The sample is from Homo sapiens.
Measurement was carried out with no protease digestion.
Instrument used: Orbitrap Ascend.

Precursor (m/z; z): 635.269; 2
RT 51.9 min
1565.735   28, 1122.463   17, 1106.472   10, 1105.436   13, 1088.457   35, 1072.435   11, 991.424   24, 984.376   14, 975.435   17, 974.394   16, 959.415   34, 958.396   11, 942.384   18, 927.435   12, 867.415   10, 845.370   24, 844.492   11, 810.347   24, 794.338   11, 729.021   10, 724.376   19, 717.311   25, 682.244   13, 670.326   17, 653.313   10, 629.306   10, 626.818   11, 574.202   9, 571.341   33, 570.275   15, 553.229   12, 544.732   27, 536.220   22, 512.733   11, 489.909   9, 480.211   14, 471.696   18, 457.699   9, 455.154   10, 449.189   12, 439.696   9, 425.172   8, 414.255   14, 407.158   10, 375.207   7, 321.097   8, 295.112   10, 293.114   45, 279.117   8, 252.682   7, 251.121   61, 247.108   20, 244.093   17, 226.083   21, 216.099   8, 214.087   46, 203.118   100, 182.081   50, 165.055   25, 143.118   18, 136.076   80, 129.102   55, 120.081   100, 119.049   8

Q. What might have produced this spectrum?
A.
1. FMKYM(+15.99)QNEY, almost certain

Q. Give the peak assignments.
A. 182.081 is y1+ +Y; 425.172 is y3+ +NE; 553.229 is y4+ +Q; 991.424 is y7+ +KYM(+15.99); 1122.463 is y8+ +M; 279.117 is b2+ +FM; 570.275 is b4+ +KY; 717.311 is b5+ +M(+15.99); 845.370 is b6+ +Q; 959.415 is b7+ +N; 480.211 is b7++; 1088.457 is b8+ +E; 544.732 is b8++; 293.114 is y2-H2O+; 407.158 is y3-H2O+; 974.394 is y7-NH3+; 1105.436 is y8-NH3+; 653.313 is b5-CH4SO+; 942.384 is b7-NH3+; 471.696 is b7-NH3++; 536.220 is b8-NH3++; 251.121 is a2+; 216.099 is int(NE-CO); 226.083 is int(NE-H2O); 244.093 is int(NE); 120.081 is F immonium; 136.076 is Y immonium

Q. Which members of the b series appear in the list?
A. b2, b4, b5, b6, b7 and b8.